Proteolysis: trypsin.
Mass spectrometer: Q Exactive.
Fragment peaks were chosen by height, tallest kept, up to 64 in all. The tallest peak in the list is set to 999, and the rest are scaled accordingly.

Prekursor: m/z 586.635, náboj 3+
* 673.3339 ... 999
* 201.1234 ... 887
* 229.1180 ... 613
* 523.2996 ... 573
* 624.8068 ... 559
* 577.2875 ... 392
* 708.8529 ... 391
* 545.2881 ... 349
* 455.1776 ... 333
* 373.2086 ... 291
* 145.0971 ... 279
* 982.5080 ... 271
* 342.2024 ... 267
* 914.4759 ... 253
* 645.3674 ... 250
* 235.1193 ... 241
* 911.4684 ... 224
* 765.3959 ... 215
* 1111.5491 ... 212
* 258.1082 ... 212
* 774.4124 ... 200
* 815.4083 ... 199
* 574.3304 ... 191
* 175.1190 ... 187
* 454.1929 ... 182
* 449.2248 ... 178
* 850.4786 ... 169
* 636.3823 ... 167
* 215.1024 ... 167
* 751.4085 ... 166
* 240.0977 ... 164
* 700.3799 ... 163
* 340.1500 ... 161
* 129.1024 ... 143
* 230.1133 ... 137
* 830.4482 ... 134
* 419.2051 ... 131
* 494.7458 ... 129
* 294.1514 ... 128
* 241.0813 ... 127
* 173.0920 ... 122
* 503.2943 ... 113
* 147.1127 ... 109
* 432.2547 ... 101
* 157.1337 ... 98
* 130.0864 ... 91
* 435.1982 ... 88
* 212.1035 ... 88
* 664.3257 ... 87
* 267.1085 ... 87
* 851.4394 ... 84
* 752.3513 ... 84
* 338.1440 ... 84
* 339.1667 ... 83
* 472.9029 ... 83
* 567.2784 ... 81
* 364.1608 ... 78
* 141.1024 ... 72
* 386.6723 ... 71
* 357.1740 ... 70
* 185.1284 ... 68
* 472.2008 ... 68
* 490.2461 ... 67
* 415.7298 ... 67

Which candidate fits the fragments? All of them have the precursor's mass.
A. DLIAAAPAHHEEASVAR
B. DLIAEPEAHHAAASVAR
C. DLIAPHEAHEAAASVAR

It's C: DLIAPHEAHEAAASVAR. Totals of matched b and y ions: 8 for A, 10 for B and 15 for C.

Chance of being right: 99%
Identified fragments:
m/z 157.13: IA-CO internal
m/z 175.12: y1
m/z 185.13: IA internal
m/z 201.12: a2
m/z 212.10: AAS-H2O internal
m/z 229.12: b2
m/z 230.11: AAS internal
m/z 235.12: PH internal
m/z 267.11: HE internal
m/z 338.14: HEA internal
m/z 342.20: b3
m/z 364.16: PHE internal
m/z 432.25: y4
m/z 435.20: APHE internal
m/z 472.90: y14+++
m/z 503.29: y5
m/z 574.33: y6
m/z 624.81: y12++
m/z 645.37: y7
m/z 664.33: y13-H2O++
m/z 673.33: y13++
m/z 708.85: y14++
m/z 765.40: y15++
m/z 774.41: y8
m/z 911.47: y9
m/z 982.51: y10
m/z 1111.55: y11
Probable second peptide in the scan: QEVDLPAPM(ox)R, 2+, precursor 586.29. Ions: b2 258.11, b3 357.17, y3 419.21, b4 472.20, y4 490.25, y6 700.38, y7 815.41, y8 914.48